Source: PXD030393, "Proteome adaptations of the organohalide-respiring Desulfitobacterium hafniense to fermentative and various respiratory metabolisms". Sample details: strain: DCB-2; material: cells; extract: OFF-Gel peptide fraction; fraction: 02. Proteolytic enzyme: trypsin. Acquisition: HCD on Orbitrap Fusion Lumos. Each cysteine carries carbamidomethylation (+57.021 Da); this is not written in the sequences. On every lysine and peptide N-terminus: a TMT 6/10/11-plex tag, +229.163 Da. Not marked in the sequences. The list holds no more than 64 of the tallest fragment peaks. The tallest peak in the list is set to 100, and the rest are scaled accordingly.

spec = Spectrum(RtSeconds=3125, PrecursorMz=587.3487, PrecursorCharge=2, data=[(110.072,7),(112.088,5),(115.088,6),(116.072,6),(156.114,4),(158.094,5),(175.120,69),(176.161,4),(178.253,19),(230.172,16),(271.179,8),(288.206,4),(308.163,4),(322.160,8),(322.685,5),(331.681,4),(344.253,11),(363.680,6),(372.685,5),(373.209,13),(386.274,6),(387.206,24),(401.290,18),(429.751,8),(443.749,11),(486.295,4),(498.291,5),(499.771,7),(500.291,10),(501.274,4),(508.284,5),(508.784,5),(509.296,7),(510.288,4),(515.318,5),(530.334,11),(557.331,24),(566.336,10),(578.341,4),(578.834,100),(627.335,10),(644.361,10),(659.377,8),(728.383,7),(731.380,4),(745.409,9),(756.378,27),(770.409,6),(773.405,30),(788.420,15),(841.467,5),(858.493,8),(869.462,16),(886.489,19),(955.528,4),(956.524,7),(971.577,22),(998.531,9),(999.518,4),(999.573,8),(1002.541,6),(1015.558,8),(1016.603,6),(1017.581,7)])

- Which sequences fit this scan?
  * REEEIIR (prob. 99%)

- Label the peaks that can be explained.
  175.120	y1+
288.206	y2+
401.290	y3+
530.334	y4+
659.377	y5+
788.420	y6+
386.274	b1+
515.318	b2+
644.361	b3+
773.405	b4+
387.206	b4++
886.489	b5+
443.749	b5++
999.573	b6+
500.291	b6++
158.094	y1-NH3+
271.179	y2-NH3+
770.409	y6-H2O+
498.291	b2-NH3+
627.335	b3-NH3+
756.378	b4-NH3+
869.462	b5-NH3+
745.409	a4+
858.493	a5+
971.577	a6+
578.341	prec-H2O++
578.834	prec-NH3++
112.088	Imm-R-NH3
230.172	tag ion

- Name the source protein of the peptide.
  Transcriptional regulator CtsR (Dhaf_0386, B8G1T0), residues 114 to 120.

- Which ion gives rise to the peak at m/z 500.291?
  The peak at m/z 500.291 belongs to b6++, i.e. the first 6 residues (REEEII), charge 2+.

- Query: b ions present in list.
  b1, b2, b3, b4, b5 and b6.